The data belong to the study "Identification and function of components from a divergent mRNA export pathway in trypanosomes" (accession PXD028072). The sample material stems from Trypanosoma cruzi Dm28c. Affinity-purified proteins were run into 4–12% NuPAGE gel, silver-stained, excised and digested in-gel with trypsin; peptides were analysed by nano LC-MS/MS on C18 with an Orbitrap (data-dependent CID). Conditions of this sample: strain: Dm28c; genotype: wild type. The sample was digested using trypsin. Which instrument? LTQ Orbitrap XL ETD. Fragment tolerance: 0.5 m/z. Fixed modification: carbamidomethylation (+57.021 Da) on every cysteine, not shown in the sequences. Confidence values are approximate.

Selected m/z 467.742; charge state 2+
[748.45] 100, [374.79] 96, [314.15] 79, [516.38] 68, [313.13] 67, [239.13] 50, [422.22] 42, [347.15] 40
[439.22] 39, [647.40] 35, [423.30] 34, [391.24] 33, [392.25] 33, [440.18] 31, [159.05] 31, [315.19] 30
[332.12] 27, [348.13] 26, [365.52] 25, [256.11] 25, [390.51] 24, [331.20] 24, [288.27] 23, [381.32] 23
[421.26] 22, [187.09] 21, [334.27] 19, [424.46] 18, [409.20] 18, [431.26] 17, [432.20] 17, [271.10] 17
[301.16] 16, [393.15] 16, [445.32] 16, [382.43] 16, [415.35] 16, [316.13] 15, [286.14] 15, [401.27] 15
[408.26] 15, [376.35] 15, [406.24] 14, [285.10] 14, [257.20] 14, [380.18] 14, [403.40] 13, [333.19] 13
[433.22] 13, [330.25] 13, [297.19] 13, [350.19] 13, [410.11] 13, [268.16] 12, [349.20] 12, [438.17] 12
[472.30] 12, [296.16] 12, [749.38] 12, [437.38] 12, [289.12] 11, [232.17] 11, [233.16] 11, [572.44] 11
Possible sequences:
- SVTMANVGR (0.99)
Modifications: none
Theoretical neutral mass: 933.4702 Da
Share of listed intensity explained: 29%
Bonds covered: 6 of 8
From protein: Glutamate dehydrogenase (TCDM_03103, V5B4M0)
Position in protein: 757-765
Fragment matches: 159.05 (a2), 187.09 (b2), 232.17 (y2), 288.27 (b3), 331.20 (y3), 374.79 (y7^2), 401.27 (b4-18), 445.32 (y4), 472.30 (b5-18), 516.38 (y5), 647.40 (y6), 748.45 (y7), 749.38 (y7 iso1)